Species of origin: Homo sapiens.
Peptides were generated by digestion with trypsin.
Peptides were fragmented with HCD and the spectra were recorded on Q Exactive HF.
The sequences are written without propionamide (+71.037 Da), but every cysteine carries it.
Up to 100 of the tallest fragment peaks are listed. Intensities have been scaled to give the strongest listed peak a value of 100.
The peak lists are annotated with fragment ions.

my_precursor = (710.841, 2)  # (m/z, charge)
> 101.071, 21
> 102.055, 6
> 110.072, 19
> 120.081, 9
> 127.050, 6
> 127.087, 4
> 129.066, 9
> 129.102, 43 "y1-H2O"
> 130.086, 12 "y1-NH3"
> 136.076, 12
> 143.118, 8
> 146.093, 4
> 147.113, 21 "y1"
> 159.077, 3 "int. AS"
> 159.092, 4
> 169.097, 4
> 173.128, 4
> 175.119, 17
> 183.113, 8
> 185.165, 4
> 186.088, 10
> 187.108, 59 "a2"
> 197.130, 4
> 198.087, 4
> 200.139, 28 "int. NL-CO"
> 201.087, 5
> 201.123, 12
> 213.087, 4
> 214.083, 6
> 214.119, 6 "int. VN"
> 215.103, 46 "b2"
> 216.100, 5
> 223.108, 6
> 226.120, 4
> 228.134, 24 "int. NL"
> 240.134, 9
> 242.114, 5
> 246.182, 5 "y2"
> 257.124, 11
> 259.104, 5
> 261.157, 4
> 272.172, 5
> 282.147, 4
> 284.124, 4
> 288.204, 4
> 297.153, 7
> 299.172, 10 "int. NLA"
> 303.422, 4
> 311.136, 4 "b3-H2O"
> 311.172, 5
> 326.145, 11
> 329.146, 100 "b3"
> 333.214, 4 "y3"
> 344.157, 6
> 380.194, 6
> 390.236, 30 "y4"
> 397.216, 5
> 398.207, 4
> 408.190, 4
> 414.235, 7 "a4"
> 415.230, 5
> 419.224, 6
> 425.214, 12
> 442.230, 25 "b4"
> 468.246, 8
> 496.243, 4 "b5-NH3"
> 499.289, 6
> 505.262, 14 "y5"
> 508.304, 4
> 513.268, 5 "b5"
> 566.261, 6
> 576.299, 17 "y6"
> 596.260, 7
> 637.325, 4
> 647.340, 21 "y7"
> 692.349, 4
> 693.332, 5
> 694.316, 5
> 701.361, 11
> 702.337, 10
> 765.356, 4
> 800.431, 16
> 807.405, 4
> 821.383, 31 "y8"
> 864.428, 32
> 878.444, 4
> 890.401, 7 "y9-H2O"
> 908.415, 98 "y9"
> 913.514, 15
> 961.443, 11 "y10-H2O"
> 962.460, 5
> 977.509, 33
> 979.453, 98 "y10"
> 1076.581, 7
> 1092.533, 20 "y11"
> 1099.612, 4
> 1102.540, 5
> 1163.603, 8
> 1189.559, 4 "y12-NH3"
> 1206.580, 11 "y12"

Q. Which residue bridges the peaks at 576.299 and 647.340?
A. Here the gap is 71.041, a match for alanine (A) with its residue mass of 71.037.

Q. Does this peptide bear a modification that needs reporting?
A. None.

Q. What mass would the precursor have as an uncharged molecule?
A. Applying (m/z − 1.00728) × 2 yields 1419.667 Da.

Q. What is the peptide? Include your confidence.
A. DVNLASCAADGSVK [confident]

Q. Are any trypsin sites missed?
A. Count: 0.

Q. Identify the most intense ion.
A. m/z 329.146 is identified as b3, representing the first 3 residues (DVN), charge 1+.

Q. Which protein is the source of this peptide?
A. U4/U6 small nuclear ribonucleoprotein Prp4 (PRPF4, O43172), residues 293 to 306.